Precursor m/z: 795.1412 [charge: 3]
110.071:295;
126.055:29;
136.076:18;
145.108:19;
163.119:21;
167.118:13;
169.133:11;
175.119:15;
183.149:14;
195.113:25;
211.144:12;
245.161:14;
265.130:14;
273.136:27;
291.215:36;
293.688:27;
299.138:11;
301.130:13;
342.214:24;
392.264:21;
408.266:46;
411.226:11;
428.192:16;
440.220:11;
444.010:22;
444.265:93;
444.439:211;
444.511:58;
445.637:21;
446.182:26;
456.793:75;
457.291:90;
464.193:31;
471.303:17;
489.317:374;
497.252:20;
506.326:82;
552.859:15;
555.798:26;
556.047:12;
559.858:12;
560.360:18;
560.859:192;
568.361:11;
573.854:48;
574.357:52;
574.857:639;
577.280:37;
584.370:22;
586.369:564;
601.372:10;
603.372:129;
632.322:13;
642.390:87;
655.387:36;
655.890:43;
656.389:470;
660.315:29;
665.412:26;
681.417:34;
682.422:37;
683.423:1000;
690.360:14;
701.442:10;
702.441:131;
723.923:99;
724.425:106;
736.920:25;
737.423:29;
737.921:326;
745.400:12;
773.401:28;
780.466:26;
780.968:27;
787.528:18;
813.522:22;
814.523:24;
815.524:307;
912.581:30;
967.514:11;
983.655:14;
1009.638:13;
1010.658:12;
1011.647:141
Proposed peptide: [iTRAQ4plex]-K[iTRAQ4plex]ADVIPVHYYLIPPPTK[iTRAQ4plex] - very high, 99%
Mods: an iTRAQ 4-plex tag on the N-terminus, an iTRAQ 4-plex tag on K1 and an iTRAQ 4-plex tag on K17
Calculated mass: 2382.4041 Da
Share of listed intensity explained: 75%
Cleavages seen: 13 of 16
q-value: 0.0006
From protein: Tripeptidyl-peptidase 2 (TPP2, P29144)
Precursor neutral mass: 2382.402 Da
Residues whose order the peaks leave open: K1-D3
Peak labels: 110.071 -> imm. H | 136.076 -> imm. Y | 145.108 -> whole tag | 167.118 -> int PP-CO | 183.149 -> int IP-CO | 195.113 -> int PP | 211.144 -> int IP | 245.161 -> y3++ | 273.136 -> int HY-CO | 291.215 -> y1 | 293.688 -> y4++ | 301.130 -> int HY | 342.214 -> y5++ | 392.264 -> y2 | 408.266 -> b5++ | 440.220 -> int YYL | 456.793 -> b6++ | 464.193 -> int HYY | 471.303 -> y3-H2O | 489.317 -> y3 | 497.252 -> int PVHY | 506.326 -> b7++ | 568.361 -> y4-H2O | 574.857 -> b8++ | 577.280 -> int HYYL | 586.369 -> y4 | 603.372 -> b3 | 656.389 -> b9++ | 660.315 -> int PVHYY | 665.412 -> y5-H2O | 683.423 -> y5 | 702.441 -> b4 | 737.921 -> b10++ | 773.401 -> int PVHYYL | 787.528 -> a5 | 815.524 -> b5 | 912.581 -> b6 | 983.655 -> a7 | 1011.647 -> b7

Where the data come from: Sample origin: Homo sapiens. Sample conditions: strain: HCT116; material: cells; health: colorectal cancer; itraq mix: metastatic clone (116, 117) vs non-metastatic parent clone (114, 115). The peptides come from proteins digested with trypsin. Instrument = LTQ Orbitrap Velos.